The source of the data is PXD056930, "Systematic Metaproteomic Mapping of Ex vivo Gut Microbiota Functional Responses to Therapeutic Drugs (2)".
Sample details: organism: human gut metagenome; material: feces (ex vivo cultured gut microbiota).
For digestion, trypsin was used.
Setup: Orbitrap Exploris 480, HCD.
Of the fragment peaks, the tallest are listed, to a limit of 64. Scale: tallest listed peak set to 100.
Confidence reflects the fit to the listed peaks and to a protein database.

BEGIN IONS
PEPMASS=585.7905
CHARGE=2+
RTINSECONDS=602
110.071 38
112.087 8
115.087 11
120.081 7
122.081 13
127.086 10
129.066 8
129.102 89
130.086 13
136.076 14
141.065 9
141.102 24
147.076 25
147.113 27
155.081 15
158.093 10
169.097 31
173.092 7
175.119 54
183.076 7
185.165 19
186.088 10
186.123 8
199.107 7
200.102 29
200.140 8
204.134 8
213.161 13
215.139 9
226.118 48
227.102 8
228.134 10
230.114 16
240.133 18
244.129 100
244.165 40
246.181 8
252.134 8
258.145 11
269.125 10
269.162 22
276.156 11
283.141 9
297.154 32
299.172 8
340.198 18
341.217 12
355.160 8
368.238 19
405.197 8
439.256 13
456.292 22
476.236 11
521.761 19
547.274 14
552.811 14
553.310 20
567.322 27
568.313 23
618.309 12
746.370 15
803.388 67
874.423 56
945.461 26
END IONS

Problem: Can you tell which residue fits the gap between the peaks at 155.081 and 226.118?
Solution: The spacing of 71.037 matches alanine (A), whose residue mass is 71.037.

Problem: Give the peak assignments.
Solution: 147.11 (y1), 276.16 (y2), 405.20 (y3), 476.24 (y4), 547.27 (y5), 618.31 (y6), 874.42 (y10), 945.46 (y11), 155.08 (b2), 226.12 (b3), 297.15 (b4), 129.10 (y1-H2O), 130.09 (y1-NH3), 258.15 (y2-H2O), 127.09 (a2), 269.16 (a4), 186.09 (internal AGG), 200.10 (internal AAG), 240.13 (internal PAA)

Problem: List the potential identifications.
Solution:
  GPAAGGAAAAAEEK 0.99

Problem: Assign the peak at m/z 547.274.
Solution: Ion y5 is the peak at m/z 547.274: the last 5 residues (AAEEK), charge 1+.

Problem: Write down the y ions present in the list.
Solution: y1, y2, y3, y4, y5, y6, y10 and y11.

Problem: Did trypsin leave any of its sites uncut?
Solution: There are none.